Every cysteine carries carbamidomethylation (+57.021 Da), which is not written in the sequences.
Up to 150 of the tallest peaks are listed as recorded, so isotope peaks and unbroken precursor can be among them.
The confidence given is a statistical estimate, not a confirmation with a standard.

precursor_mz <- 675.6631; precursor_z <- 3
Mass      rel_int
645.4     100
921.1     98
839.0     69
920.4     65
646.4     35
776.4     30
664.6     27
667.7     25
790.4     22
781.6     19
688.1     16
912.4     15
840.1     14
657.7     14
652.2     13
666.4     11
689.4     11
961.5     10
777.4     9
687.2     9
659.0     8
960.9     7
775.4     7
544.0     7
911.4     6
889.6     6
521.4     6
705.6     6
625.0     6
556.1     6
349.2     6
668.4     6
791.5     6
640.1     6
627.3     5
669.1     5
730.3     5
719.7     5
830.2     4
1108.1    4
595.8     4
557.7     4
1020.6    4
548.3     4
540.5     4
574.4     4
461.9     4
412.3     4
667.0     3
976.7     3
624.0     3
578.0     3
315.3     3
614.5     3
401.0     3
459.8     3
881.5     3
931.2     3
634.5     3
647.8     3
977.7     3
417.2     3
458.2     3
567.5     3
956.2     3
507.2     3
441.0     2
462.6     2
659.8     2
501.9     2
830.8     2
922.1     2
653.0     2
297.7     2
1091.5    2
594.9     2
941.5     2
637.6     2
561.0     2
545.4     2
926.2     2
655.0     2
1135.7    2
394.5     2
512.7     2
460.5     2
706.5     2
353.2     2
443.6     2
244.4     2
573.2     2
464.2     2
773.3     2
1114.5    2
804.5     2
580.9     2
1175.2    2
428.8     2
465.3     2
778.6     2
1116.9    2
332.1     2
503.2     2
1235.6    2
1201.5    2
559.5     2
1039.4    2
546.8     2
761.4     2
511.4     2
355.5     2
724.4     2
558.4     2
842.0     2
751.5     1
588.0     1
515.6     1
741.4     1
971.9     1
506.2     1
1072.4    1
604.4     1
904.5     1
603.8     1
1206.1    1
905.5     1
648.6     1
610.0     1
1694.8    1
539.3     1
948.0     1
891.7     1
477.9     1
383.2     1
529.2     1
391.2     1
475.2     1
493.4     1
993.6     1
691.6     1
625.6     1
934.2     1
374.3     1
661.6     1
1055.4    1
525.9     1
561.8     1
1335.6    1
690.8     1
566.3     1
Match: NAYDNLSNNTKPTYNPAK (99%)
PTMs: none
Molecular formula: C87H133N25O31
Theoretical neutral mass: 2023.9599 Da
Mass error: +3.7 ppm
Share of listed intensity explained: 27%
Cleavages seen: 9 of 17
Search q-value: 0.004
Species: Acetobacterium wieringae
Measured neutral mass: 2023.967 Da
Specificity: one end was not made by the enzyme
Residues whose order the peaks leave open: N5-L6, S7-N8, N9-K11, T13-N15, P16-K18
Interpreted peaks:
839.0  y15(2+)
920.4  y16(2+)
667.7  y12(2+)
790.4  y7
781.6  y14(2+)
657.7  b12-H2O(2+)
659.0  y12-H2O(2+)
349.2  b3
791.5  y7+i
574.4  y5-H2O
412.3  y4-NH3
667.0  b12(2+)
315.3  y3
567.5  y10(2+)
956.2  y17(2+)

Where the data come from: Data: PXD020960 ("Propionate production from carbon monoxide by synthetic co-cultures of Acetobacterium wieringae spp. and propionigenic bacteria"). Organisms in this study: Acetobacterium wieringae and Anaerotignum neopropionicum DSM 3847. Cell pellets lysed in SDS buffer with sonication; 60 µg protein run shortly on SDS-PAGE, lane cut into four slices, reduced, alkylated, in-gel trypsin digested, C18 cleanup; nanoLC C18 reversed phase, LTQ-Orbitrap XL positive mode, data-dependent CID MS/MS, label-free quantitation. Sample conditions: strain: Acetobacterium wieringae strain JM + Anaerotignum neopropionicum DSM 3847; material: cell pellet; treatment: carbon monoxide with 20 mM acetate; medium: basal medium with 1 mM formate, 0.1 g/L yeast extract, 20 mM acetate, CO/N2/CO2 (50:30:20) headspace; time: day 15; extract: SDS lysate, in-gel trypsin digest; fraction: gel slice 4. Cleavage enzyme: trypsin. Method used for fragmentation: CID. Low-resolution MS/MS; allow 0.5 m/z on fragment masses.